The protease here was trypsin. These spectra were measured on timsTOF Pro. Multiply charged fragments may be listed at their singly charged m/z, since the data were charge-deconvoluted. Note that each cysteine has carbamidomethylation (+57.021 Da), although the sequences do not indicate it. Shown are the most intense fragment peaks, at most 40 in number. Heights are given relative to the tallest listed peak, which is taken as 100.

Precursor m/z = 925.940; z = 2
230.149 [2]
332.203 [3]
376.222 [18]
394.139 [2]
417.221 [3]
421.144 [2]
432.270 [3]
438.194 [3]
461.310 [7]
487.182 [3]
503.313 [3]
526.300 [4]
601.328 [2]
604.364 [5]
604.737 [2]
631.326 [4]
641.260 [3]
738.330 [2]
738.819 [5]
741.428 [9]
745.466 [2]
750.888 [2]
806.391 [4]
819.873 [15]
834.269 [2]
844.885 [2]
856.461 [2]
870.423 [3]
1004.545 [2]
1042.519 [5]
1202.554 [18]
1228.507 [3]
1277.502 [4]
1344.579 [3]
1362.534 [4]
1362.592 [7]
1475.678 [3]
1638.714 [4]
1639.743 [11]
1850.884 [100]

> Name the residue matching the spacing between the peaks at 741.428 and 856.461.
The gap amounts to 115.033; the matching residue is aspartate (D) at residue mass 115.027.

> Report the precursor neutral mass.
1849.865 Da, which is the difference m/z − 1.00728 multiplied by 2.

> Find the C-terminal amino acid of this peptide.
Lysine [K].

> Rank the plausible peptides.
IVYICCGEDHTAALTK, high, 99%

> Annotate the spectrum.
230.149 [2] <y(2)-H2O+>
332.203 [3] <?>
376.222 [18] <b(3)+>
394.139 [2] <?>
417.221 [3] <?>
421.144 [2] <?>
432.270 [3] <?>
438.194 [3] <?>
461.310 [7] <?>
487.182 [3] <?>
503.313 [3] <y(5)+>
526.300 [4] <?>
601.328 [2] <?>
604.364 [5] <y(6)+>
604.737 [2] <?>
631.326 [4] <b(5)-H2O+>
641.260 [3] <?>
738.330 [2] <y(13)++>
738.819 [5] <?>
741.428 [9] <y(7)+>
745.466 [2] <?>
750.888 [2] <?>
806.391 [4] <?>
819.873 [15] <y(14)++>
834.269 [2] <?>
844.885 [2] <?>
856.461 [2] <y(8)+>
870.423 [3] <?>
1004.545 [2] <?>
1042.519 [5] <y(10)+>
1202.554 [18] <y(11)+>
1228.507 [3] <?>
1277.502 [4] <?>
1344.579 [3] <y(12)-H2O+>
1362.534 [4] <?>
1362.592 [7] <y(12)+>
1475.678 [3] <y(13)+>
1638.714 [4] <y(14)+>
1639.743 [11] <?>
1850.884 [100] <precursor+>

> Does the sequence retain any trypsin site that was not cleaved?
Zero.

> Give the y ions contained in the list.
y5, y6, y7, y8, y10, y11, y12, y13 and y14.